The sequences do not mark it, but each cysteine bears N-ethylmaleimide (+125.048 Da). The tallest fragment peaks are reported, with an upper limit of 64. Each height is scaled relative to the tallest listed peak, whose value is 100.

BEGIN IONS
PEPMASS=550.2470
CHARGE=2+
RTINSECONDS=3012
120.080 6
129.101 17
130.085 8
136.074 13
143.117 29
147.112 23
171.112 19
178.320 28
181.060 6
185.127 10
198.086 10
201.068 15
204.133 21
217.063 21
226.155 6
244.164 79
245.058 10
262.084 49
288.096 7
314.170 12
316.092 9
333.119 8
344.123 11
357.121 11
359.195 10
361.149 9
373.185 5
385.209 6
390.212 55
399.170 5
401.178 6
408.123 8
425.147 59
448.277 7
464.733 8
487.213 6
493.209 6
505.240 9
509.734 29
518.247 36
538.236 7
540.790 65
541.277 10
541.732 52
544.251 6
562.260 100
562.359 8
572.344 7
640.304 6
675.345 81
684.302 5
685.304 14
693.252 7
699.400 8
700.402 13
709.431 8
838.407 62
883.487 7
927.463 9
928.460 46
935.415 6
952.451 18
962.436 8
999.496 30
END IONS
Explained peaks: 147.112 (y1), 204.133 (y2), 390.212 (y3), 505.240 (y4), 562.260 (y5), 675.345 (y6), 838.407 (y7), 952.451 (y8), 262.084 (b2), 425.147 (b3), 538.236 (b4), 129.101 (y1-H2O), 130.085 (y1-NH3), 373.185 (y3-NH3), 544.251 (y5-H2O), 935.415 (y8-NH3), 198.086 (b2-CH4SO), 245.058 (b2-NH3), 361.149 (b3-CH4SO), 408.123 (b3-NH3), 693.252 (b6-NH3), 518.247 (precursor-CH4SO++), 541.732 (precursor-NH3++), 143.117 (internal-LG-CO), 171.112 (internal-LG), 136.074 (immonium Y)
Candidate: M(+15.99)NYLGDWGK - secure, 99%
Formula: C49H70N12O15S
Order not fixed by the main ion series: none

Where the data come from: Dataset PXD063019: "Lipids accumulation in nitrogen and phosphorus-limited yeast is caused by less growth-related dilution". The study's record names Yarrowia lipolytica and Rhodotorula toruloides. Cryomilled cells lysed in SDS, reduced, NEM-alkylated, methanol-chloroform precipitated, UPS2 spiked, LysC/trypsin digested, medium-pH reverse-phase fractionated into 24 fractions; label-free DDA on nLC-1200 with Orbitrap Fusion Lumos, 90-min gradient. Recorded for this sample: strain: IFO0880; material: cells; method: label-free data-dependent acquisition, Orbitrap Fusion Lumos. The peptides result from digestion with trypsin. Fragmented by HCD.